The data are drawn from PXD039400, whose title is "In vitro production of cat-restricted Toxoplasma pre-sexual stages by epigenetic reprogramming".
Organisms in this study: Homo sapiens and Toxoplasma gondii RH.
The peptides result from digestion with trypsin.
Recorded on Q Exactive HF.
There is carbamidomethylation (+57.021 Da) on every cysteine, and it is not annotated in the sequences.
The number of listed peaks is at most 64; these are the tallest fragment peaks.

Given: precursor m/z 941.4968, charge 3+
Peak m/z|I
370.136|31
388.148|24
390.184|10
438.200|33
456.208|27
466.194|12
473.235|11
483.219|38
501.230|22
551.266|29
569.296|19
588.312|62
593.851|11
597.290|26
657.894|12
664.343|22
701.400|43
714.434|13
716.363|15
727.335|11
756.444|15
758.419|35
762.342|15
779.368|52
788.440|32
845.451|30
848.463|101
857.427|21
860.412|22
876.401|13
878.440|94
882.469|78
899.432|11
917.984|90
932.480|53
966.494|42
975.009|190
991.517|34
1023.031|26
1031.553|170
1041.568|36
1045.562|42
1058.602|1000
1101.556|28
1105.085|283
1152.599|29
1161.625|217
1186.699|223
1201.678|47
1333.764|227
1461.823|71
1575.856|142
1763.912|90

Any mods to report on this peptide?
No reportable modification.

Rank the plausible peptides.
GDNTLLFINAGMNQFKPIFLGQIDR
ID confidence: very high

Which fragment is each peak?
588.312: y5, 701.400: y6, 848.463: y7, 1058.602: y9, 1186.699: y10, 593.851: y10^2, 1333.764: y11, 1461.823: y12, 1575.856: y13, 788.440: y13^2, 1763.912: y15, 882.469: y15^2, 917.984: y16^2, 975.009: y17^2, 1031.553: y18^2, 1105.085: y19^2, 1161.625: y20^2, 388.148: b4, 501.230: b5, 1041.568: y9-NH3, 845.451: y14-NH3^2, 966.494: y17-NH3^2, 1023.031: y18-NH3^2, 370.136: b4-H2O, 483.219: b5-H2O, 597.290: b6-NH3, 473.235: a5

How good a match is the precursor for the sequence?
The calculated m/z equals 941.4934; accordingly, the error equals +3.6 ppm.

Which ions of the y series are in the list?
y5, y6, y7, y9, y10, y11, y12, y13, y15, y16, y17, y18, y19 and y20.

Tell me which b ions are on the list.
b4 and b5.

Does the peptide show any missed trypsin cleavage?
Missed sites: 0.